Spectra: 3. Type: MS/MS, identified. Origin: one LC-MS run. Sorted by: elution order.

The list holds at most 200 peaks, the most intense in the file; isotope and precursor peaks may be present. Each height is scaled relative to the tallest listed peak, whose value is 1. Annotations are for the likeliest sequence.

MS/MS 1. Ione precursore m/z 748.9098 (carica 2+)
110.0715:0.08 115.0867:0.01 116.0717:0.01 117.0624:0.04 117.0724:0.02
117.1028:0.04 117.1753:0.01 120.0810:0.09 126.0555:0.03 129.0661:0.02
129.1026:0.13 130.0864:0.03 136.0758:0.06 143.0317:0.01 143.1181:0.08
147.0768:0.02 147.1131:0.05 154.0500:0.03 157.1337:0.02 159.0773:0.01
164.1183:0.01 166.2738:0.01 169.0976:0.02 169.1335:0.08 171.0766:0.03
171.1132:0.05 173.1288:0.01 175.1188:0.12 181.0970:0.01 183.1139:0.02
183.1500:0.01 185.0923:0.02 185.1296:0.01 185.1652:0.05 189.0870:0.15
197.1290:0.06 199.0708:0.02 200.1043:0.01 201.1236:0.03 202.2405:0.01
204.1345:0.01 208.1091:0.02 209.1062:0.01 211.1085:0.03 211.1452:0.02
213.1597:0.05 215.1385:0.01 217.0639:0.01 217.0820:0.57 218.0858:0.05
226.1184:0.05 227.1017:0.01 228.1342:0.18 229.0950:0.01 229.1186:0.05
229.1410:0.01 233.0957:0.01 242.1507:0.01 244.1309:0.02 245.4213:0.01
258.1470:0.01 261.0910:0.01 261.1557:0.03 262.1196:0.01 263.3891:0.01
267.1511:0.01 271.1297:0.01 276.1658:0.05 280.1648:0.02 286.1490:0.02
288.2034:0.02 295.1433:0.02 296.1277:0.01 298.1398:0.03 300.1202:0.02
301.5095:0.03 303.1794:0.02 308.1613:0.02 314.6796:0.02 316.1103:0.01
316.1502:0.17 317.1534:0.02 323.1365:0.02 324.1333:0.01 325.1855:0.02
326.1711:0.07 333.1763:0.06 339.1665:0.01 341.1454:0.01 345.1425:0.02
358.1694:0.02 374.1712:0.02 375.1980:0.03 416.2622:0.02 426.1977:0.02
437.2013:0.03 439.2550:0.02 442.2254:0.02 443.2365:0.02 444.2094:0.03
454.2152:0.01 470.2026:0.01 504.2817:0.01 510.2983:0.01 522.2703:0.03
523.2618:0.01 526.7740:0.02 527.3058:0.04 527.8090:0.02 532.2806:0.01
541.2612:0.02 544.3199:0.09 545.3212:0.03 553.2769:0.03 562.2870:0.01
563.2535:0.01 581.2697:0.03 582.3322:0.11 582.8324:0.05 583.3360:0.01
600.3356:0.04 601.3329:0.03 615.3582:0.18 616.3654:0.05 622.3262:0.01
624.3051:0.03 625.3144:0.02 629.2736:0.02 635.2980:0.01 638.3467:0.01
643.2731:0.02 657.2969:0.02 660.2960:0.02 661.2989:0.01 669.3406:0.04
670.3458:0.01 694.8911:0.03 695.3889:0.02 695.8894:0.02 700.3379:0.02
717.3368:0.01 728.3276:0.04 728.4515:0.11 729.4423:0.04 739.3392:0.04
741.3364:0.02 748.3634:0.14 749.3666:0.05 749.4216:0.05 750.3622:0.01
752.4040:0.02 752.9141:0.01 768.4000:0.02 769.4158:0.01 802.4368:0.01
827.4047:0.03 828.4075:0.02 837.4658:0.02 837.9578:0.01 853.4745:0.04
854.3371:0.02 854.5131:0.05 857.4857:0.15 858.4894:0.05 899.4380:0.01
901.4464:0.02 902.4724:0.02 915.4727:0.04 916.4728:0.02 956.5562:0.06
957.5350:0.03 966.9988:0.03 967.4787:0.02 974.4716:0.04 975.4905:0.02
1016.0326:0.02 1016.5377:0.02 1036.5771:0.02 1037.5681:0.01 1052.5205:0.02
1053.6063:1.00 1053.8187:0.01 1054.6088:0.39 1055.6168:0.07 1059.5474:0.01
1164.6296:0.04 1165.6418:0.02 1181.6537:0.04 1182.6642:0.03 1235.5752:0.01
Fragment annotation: 175.12 [y1]; 303.18 [y2]; 416.26 [y3]; 544.32 [y5]; 615.36 [y6]; 857.49 [y8]; 956.56 [y9]; 1053.61 [y10]; 527.31 [y10(2+)]; 1181.65 [y11]; 217.08 [b2]; 316.15 [b3]; 444.21 [b4]; 541.26 [b5]; 286.15 [y2-17]; 1036.58 [y10-17]; 1164.63 [y11-17]; 582.33 [y11-18(2+)]; 199.07 [b2-18]; 298.14 [b3-18]; 426.20 [b4-18]; 622.33 [b6-18]; 189.09 [a2]; 129.07 [internal AG]; 157.13 [internal IA-28]; 169.13 [internal PV-28]; 185.13 [internal IA]; 197.13 [internal PV]; 200.10 [internal AGA]; 201.12 [internal EV-28]; 211.11 [internal EV-18]; 226.12 [internal QP]; 228.13 [internal VQ]; 229.12 [internal EV]; 242.15 [internal LQ]; 308.16 [internal PVE-18]; 325.19 [internal VQP]; 326.17 [internal PVE]; 439.26 [internal PVEI]; 218.09 [b2 isotope]; 317.15 [b3 isotope]; 527.81 [y10(2+) isotope]; 545.32 [y5 isotope]; 582.83 [y11-18(2+) isotope]; 583.34 [y11-18(2+) 2nd isotope]; 616.37 [y6 isotope]; 858.49 [y8 isotope]; 1054.61 [y10 isotope]; 1055.62 [y10 2nd isotope]; 1165.64 [y11-17 isotope]; 1182.66 [y11 isotope]
Assignment: SEVQPVEIAGALQR
Assignment confidence: 99%
PTMs: none | Precursor error: +3.7 ppm | Intensity explained: 56% | Source protein: DUF3662 and FHA domain-containing protein (OGH68_18790, A0ABY6I8J5) | Order not shown by the fragments: S1-E2, E7-I8, G10-A11
Probable co-eluting peptide: VASDAHFVFFNNK, 2+, precursor 748.37. Ions: 147.11 [y1]; 171.11 [b2]; 258.15 [b3]; 261.16 [y2]; 375.20 [y3]; 522.27 [y4]; 581.27 [b6]; 669.34 [y5]; 768.40 [y6]; 827.40 [b8]; 915.47 [y7]; 974.47 [b9]

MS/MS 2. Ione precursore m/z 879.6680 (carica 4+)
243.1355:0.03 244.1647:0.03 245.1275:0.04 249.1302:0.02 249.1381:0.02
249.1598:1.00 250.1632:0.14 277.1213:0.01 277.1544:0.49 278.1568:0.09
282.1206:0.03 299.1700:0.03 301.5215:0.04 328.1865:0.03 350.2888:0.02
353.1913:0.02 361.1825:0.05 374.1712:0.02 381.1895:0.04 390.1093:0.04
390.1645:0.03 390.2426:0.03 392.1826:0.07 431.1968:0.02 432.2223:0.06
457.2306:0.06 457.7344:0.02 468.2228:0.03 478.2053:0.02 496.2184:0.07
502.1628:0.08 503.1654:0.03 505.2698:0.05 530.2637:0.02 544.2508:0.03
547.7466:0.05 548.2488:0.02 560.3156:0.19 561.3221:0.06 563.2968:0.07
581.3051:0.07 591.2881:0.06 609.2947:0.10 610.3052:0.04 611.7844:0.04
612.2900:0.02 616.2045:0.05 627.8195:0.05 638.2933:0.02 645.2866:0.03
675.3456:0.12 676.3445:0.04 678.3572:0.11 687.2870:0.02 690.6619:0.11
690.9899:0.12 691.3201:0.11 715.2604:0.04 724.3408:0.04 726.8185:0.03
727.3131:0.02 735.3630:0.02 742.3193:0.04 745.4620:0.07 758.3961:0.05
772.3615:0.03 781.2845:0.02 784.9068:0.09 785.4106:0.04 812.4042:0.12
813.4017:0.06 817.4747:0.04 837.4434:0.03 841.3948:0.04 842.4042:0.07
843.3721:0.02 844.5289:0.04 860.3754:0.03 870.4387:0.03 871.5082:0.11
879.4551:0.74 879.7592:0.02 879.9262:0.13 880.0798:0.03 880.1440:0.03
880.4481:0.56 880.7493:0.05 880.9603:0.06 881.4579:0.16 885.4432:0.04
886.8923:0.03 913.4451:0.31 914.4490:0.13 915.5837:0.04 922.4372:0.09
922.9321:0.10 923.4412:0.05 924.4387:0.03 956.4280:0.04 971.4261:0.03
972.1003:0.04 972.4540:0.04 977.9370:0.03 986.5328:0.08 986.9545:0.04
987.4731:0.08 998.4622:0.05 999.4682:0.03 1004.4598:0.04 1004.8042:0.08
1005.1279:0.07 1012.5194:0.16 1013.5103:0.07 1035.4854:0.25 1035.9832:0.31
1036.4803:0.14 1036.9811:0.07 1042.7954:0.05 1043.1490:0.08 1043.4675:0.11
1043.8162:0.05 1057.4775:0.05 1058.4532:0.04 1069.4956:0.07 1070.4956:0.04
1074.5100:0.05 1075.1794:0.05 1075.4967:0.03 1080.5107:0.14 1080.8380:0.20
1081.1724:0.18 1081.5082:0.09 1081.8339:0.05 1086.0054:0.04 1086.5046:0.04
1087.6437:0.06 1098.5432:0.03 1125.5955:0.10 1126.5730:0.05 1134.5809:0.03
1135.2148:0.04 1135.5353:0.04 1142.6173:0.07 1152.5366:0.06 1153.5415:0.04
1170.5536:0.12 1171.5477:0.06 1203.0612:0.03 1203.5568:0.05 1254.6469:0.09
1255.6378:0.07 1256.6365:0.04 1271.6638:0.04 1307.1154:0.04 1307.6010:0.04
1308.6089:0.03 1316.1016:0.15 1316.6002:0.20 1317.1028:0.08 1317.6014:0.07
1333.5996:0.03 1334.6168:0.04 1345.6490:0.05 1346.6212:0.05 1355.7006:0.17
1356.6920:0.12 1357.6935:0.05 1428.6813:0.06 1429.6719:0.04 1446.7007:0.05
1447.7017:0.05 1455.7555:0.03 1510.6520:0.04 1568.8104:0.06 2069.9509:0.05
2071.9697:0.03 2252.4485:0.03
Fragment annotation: 361.18 [y3]; 432.22 [y4]; 560.32 [y5]; 675.35 [y6]; 812.40 [y7]; 913.45 [y8]; 457.23 [y8(2+)]; 1012.52 [y9]; 1125.60 [y10]; 563.30 [y10(2+)]; 1254.65 [y11]; 627.82 [y11(2+)]; 1355.70 [y12]; 678.36 [y12(2+)]; 1568.81 [y14]; 784.91 [y14(2+)]; 842.40 [y15(2+)]; 922.44 [y16(2+)]; 986.95 [y17(2+)]; 2069.95 [y18]; 1035.49 [y18(2+)]; 690.66 [y18(3+)]; 1086.01 [y19(2+)]; 724.34 [y19(3+)]; 1203.06 [y21(2+)]; 1316.10 [y23(2+)]; 971.43 [y26(3+)]; 1004.46 [y27(3+)]; 1042.80 [y28(3+)]; 1080.51 [y29(3+)]; 277.15 [b2]; 390.24 [b3]; 505.27 [b4]; 885.44 [b8]; 1345.65 [b12]; 1446.70 [b13]; 772.36 [b14(2+)]; 977.94 [y17-18(2+)]; 1307.12 [y23-18(2+)]; 1307.60 [y23-17(2+)]; 1428.68 [b13-18]; 249.16 [a2]; 243.14 [internal EL]; 282.12 [internal GSH]; 328.19 [internal LDV]; 381.19 [internal HDK]; 390.11 [internal C[Carbamidomethyl]DN]; 390.16 [internal PEY]; 392.18 [internal YLD]; 502.16 [internal PEC[Carbamidomethyl]D]; 616.20 [internal PEC[Carbamidomethyl]DN]; 250.16 [a2 isotope]; 278.16 [b2 isotope]; 457.73 [y8(2+) isotope]; 503.17 [internal PEC[Carbamidomethyl]D isotope]; 561.32 [y5 isotope]; 676.34 [y6 isotope]; 690.99 [y18(3+) isotope]; 691.32 [y18(3+) 2nd isotope]; 785.41 [y14(2+) isotope]; 813.40 [y7 isotope]; 914.45 [y8 isotope]; 922.93 [y16(2+) isotope]; 923.44 [y16(2+) 2nd isotope]; 1035.98 [y18(2+) isotope]; 1036.48 [y18(2+) 2nd isotope]; 1036.98 [y18(2+) 3rd isotope]; 1080.84 [y29(3+) isotope]; 1081.17 [y29(3+) 2nd isotope]; 1081.51 [y29(3+) 3rd isotope]; 1086.50 [y19(2+) isotope]; 1203.56 [y21(2+) isotope]; 1316.60 [y23(2+) isotope]; 1317.10 [y23(2+) 2nd isotope]; 1317.60 [y23(2+) 3rd isotope]; 1447.70 [b13 isotope]
Assignment: LYLDVGSHPEYATPEC[Carbamidomethyl]DNVTELVTHDKAGER
Assignment confidence: 99%
PTMs: carbamidomethylation on C16 | Precursor error: +3.4 ppm | Intensity explained: 57% | Source protein: Pup--protein ligase (pafA, A0ABY6I4L8) | Order not shown by the fragments: L1-Y2, G6-H8, P9-E10, Y11-A12, N18-V19, G29-R31

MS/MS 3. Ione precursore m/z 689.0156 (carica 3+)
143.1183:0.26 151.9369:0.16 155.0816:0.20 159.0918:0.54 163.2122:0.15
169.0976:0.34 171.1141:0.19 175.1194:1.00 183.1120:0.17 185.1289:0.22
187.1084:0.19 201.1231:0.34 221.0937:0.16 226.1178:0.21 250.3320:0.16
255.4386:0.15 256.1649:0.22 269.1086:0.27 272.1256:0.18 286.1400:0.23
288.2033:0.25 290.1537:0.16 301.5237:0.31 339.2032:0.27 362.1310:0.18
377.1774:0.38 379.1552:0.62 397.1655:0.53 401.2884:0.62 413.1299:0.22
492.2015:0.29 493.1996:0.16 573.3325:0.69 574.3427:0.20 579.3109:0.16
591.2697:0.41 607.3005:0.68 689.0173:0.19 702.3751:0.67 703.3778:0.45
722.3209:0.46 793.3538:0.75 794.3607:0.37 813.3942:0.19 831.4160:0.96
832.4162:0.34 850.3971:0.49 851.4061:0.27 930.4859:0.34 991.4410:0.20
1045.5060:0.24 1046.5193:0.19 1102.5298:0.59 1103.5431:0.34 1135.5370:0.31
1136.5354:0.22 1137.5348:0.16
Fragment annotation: 175.12 [y1]; 288.20 [y2]; 401.29 [y3]; 573.33 [y5]; 702.38 [y6]; 831.42 [y7]; 930.49 [y8]; 1045.51 [y9]; 1102.53 [y10]; 269.11 [b2]; 397.17 [b3]; 607.30 [b5]; 850.40 [b7]; 1135.54 [b10]; 813.39 [y7-18]; 379.16 [b3-18]; 143.12 [internal GL-28]; 171.11 [internal GL]; 226.12 [internal QP]; 272.13 [internal GDV]; 286.14 [internal LGD]; 339.20 [internal QPI]; 159.09 [immonium W]; 703.38 [y6 isotope]; 832.42 [y7 isotope]; 851.41 [b7 isotope]; 1136.54 [b10 isotope]; 1137.53 [b10 2nd isotope]
Assignment: HMQPIWGLGDVEEGDLIR
Assignment confidence: 99%
PTMs: none | Precursor error: +7.3 ppm | Intensity explained: 61% | Source protein: Probable M18 family aminopeptidase 2 (apeB, A0ABY6IBN5) | Order not shown by the fragments: H1-M2, P4-I5, W6-G7, G14-D15
Probable co-eluting peptide: ASFDAELAEGPALAMVDSDR, 3+, precursor 688.99. Ions: 377.18 [y3]; 492.20 [y4]; 591.27 [y5]; 793.35 [y7]

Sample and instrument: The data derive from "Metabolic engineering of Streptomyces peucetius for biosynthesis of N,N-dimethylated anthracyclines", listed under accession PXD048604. Species: Streptomyces peucetius subsp. caesius. Digestion enzyme: trypsin. MS instrument: Q Exactive HF | fragmentation: HCD.